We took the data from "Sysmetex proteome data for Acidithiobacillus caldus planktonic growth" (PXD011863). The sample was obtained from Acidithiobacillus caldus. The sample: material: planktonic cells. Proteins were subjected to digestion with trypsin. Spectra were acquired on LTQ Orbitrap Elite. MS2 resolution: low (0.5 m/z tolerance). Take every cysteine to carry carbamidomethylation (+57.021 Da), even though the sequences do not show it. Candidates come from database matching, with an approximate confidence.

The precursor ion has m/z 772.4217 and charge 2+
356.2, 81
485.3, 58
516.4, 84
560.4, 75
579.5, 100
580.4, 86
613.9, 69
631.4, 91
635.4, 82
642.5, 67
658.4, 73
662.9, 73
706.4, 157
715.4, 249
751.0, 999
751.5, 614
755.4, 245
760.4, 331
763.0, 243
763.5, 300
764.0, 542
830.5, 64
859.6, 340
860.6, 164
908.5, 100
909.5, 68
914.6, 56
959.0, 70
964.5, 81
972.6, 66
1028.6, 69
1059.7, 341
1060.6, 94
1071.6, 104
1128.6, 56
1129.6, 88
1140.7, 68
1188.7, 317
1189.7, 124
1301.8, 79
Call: (carb)-AKLESLVEDLIDR, 85%
Formula: C66H114N18O24; Theoretical neutral mass: 1542.8253 Da; Precursor mass error: +2.3 ppm; Intensity explained: 43%; Bond coverage: 9 of 12; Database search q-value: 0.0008; Protein match: Chaperone protein DnaK (dnaK, A0A1E7YMD0); Location: 303-315; Measured neutral mass: 1542.829 Da; Order not shown by the fragments: L10-R13
Peak identities:
y4 516.4
y5 631.4
y6 760.4
y7 859.6
y8 972.6
y9 1059.7
y10 1188.7
y11 1301.8
y12++ 715.4
b3 356.2
b4 485.3
b9 1028.6
y11-H2O++ 642.5
y12-H2O++ 706.4
precursor-H2O++ 763.5
y7 isotope 860.6
y9 isotope 1060.6
y10 isotope 1189.7